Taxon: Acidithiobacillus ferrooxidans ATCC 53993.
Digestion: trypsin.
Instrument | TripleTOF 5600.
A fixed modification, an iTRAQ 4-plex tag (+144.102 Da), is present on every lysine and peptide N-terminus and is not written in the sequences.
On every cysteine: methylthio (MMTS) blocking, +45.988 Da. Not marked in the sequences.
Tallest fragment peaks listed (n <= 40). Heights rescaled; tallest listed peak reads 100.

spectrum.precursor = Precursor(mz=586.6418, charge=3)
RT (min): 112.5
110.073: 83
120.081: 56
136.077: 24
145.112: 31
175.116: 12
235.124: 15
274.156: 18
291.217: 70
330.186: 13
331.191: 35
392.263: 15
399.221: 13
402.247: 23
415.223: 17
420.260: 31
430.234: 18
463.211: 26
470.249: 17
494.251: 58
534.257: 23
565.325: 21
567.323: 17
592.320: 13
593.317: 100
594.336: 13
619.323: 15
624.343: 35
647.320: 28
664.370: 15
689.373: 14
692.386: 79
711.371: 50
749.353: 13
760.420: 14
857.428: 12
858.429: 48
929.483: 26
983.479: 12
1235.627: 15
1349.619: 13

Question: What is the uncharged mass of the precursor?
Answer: Taking the proton mass 1.00728 off the m/z and then multiplying by 3 gives 1756.904 Da.

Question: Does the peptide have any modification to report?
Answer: Nope.

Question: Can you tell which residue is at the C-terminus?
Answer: Lysine, i.e. K.

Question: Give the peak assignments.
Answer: y1 (291.217), y2 (420.260), y3 (567.323), y4 (624.343), y5 (711.371), y7 (929.483), b1 (331.191), b2 (494.251), b3 (593.317), b4 (692.386), b5(2+) (415.223), y2-18 (402.247), a3 (565.325), immonium H (110.073), immonium F (120.081), immonium Y (136.077)

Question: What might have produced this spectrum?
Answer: WYVVHAFSGFEK
Match probability: 99%
Could also be: n/a

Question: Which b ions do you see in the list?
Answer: b1, b2, b3, b4 and b5.

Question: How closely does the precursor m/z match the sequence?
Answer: The m/z calculates to 586.6466, so the error is -8.2 ppm.

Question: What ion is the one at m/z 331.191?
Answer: m/z: 331.191 | Ion: b1 | Description: the first residue (W), charge 1+

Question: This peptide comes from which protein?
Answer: Transcription termination/antitermination protein NusG (nusG, A0A2W1KJN1), residues 5 to 16.